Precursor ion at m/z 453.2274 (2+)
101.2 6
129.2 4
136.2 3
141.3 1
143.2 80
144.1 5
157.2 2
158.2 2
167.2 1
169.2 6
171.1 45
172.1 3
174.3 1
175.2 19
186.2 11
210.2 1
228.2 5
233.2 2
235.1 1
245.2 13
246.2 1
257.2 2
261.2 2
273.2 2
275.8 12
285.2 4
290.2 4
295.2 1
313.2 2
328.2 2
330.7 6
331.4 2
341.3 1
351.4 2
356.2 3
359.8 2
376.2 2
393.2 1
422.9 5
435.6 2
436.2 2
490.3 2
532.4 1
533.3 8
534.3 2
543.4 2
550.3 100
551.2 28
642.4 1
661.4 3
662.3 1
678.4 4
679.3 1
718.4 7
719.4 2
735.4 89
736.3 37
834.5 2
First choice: AVGQPYDR (confidence 0.99)
Modifications: none
Formula: C39H60N12O13
Theoretical neutral mass: 904.4403 Da
Mass error: -0.0 ppm
Matched intensity: 82%
Bonds covered: 5 of 7
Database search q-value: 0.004
Protein match: Uncharacterized protein (Ccel_2789, B8I7L6)
Observed mass: 904.440 Da
Order taken from the database: A1-V2, P5-Y6
Assignments:
175.2	y1
290.2	y2
550.3	y4
275.8	y4++
678.4	y5
735.4	y6
171.1	b2
228.2	b3
356.2	b4
533.3	y4-NH3
661.4	y5-NH3
330.7	y5-H2O++
718.4	y6-NH3
143.2	a2
136.2	Imm-Y
534.3	y4-NH3 M+1
551.2	y4 M+1
662.3	y5-NH3 M+1
679.3	y5 M+1
719.4	y6-NH3 M+1
736.3	y6 M+1

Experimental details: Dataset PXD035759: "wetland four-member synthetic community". Conditions of this sample: organism: Ruminiclostridium cellulolyticum + Desulfovibrio vulgaris + Methanospirillum hungatei + Methanosaeta concilii; strain: H10 + Hildenborough + JF-1 + GP6; material: cells (quad-culture cell pellet); medium: modified VM medium with 10 g/L cellulose. Digestion enzyme: trypsin. Mass spectrometer: LTQ Orbitrap Elite. Fragmentation method: HCD. Fragments were measured at unit resolution, so match them within 0.5 m/z.